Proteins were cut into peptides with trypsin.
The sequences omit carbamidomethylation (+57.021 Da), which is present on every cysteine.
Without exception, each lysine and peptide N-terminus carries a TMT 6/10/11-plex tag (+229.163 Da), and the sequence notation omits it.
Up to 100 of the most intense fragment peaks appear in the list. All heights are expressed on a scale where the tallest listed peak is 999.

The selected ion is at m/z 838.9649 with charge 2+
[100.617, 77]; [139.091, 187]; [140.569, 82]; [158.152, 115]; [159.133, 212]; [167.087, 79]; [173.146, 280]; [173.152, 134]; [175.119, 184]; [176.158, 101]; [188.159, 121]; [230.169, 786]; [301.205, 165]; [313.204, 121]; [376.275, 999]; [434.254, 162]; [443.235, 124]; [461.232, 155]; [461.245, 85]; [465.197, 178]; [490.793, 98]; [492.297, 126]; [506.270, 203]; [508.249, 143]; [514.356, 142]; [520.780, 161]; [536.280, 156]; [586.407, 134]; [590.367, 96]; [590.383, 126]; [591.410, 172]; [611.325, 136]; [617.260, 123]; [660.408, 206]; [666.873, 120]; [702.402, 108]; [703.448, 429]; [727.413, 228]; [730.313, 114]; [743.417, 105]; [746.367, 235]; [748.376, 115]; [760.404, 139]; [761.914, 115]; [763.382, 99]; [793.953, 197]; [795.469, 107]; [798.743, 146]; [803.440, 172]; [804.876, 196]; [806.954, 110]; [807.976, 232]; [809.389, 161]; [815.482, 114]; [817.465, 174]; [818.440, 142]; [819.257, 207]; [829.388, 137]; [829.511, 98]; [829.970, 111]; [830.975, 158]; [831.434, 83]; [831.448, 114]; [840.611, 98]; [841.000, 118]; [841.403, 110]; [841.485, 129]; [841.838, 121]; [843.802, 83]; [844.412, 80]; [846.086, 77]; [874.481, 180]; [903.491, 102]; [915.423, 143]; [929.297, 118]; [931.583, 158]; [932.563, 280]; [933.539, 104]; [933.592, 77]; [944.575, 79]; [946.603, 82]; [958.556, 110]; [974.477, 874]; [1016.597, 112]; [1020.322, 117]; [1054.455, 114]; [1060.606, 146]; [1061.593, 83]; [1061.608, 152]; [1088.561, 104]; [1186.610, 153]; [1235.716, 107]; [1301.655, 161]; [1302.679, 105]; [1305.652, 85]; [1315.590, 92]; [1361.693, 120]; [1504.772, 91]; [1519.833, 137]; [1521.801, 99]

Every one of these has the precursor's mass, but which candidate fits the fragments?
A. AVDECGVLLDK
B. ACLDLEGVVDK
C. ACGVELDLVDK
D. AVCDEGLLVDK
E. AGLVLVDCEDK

The answer is C.

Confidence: 99%
Annotated peaks:
  376.275 y1
  590.367 y3
  703.448 y4
  1060.606 y7
  301.205 b1
  461.232 b2
  746.367 b5
  974.477 b7
  1301.655 b10
  829.970 prec-H2O²⁺
  230.169 tag ion
  1061.608 y7 isotope